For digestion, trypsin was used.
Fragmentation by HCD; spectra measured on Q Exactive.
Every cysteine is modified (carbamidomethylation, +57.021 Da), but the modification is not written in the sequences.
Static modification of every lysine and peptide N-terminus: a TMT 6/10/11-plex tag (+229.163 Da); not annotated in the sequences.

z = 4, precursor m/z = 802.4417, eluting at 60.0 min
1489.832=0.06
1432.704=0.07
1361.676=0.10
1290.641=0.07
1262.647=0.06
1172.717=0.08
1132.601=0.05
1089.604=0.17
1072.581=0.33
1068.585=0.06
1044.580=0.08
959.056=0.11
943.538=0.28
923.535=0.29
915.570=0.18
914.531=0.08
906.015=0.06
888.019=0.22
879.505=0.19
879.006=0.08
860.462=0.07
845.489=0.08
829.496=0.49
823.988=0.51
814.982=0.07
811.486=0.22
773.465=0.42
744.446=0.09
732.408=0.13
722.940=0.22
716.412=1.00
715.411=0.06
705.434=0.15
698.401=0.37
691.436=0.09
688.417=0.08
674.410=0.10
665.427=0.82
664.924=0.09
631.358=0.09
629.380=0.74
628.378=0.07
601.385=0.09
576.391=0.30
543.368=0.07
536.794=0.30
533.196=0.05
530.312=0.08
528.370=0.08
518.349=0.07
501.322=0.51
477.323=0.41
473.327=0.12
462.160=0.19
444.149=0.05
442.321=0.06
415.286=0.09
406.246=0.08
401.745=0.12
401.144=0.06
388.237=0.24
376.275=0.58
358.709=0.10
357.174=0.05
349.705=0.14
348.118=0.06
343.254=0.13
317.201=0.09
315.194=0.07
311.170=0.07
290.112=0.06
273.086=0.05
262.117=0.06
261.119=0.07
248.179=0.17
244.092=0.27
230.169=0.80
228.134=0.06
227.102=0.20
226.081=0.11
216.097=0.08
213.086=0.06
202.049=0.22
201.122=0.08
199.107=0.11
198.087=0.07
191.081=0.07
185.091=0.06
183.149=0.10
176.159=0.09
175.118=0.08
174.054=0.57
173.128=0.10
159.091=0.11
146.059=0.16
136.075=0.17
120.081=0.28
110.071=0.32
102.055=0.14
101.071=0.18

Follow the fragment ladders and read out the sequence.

Since the precursor at m/z 802.4417 has charge 4+, its neutral mass is 3205.738 Da.

Reading the y ions from the C-terminus, with water plus a proton (19.018) as the start:
y1 376.275: +357.257 = K(+229.16)
y2 477.323: +101.048 = T
y3 576.391: +99.068 = V
y4 705.434: +129.043 = E
y6 915.570: +210.136 = tentatively L/I + P, order unknown
Gap between the last y ion and the whole peptide (MH+): 2291.17 = residues left unassigned

The b-ion series, read from the N-terminus, with a start of 1.007 (one proton):
b1 317.201: +316.194 = S with the terminal +229.16
b2 388.237: +71.036 = A
b3 501.322: +113.085 = L/I
b4 629.380: +128.058 = Q
b5 716.412: +87.032 = S
b6 829.496: +113.084 = L/I
b7 943.538: +114.042 = N
b8 1072.581: +129.043 = E
b 1290.641: +218.060 = tentatively A + M(+15.99), or M + S, order unknown
b 1361.676: +71.035 = A

b 1361.676 plus y 915.570 differs from the neutral mass plus two protons by 930.51 = residues left unassigned

Sequence with mass gaps: SALQSLNE<gap 218.060>A<gap 930.51><gap 210.136>EVTK. Mass does not tell L from I, so L stands for either.

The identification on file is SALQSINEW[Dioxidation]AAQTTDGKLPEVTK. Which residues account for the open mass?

The gap of 218.060 is W[Dioxidation], calculated 218.069.
The gap of 930.51 is AQTTDGK[TMT6plex], calculated 930.497.
The gap of 210.136 is LP, calculated 210.137.
Its calculated mass is 3205.744 Da, and the precursor gives 3205.738.

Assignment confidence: very likely, 90%
Marked peaks: [(101.071, "Imm-Q"), (102.055, "Imm-E"), (159.091, "Imm-W"), (173.128, "int(SI-CO)"), (198.087, "int(QS-H2O)"), (199.107, "int(PE-CO)"), (201.122, "int(SI)"), (216.097, "int(QS)"), (226.081, "int(NE-H2O)"), (227.102, "int(PE)"), (228.134, "int(IN)"), (230.169, "whole tag"), (244.092, "int(NE)"), (262.117, "int(W[Dioxidation]A-CO)"), (290.112, "int(W[Dioxidation]A)"), (317.201, "b1"), (348.118, "int(EW[Dioxidation])"), (357.174, "int(INE)"), (376.275, "y1"), (388.237, "b2"), (401.745, "y5^2"), (415.286, "int(GK)"), (444.149, "int(NEW[Dioxidation]-H2O)"), (462.160, "int(NEW[Dioxidation])"), (473.327, "a3"), (477.323, "y2"), (501.322, "b3"), (528.370, "int(GKL)"), (530.312, "int(DGK)"), (533.196, "int(NEW[Dioxidation]A)"), (576.391, "y3"), (601.385, "a4"), (629.380, "b4"), (631.358, "int(TDGK)"), (665.427, "y8^2"), (688.417, "a5"), (698.401, "b5-H2O"), (705.434, "y4"), (716.412, "b5"), (722.940, "y9^2"), (773.465, "y10^2"), (811.486, "b6-H2O"), (814.982, "y11-H2O^2"), (823.988, "y11^2"), (829.496, "b6"), (879.006, "y12-H2O^2"), (879.505, "y12-NH3^2"), (888.019, "y12^2"), (914.531, "y13-H2O^2"), (915.570, "y6"), (923.535, "y13^2"), (943.538, "b7"), (959.056, "y14^2"), (1044.580, "a8"), (1072.581, "b8"), (1132.601, "y16^2"), (1262.647, "a9"), (1290.641, "b9"), (1361.676, "b10")]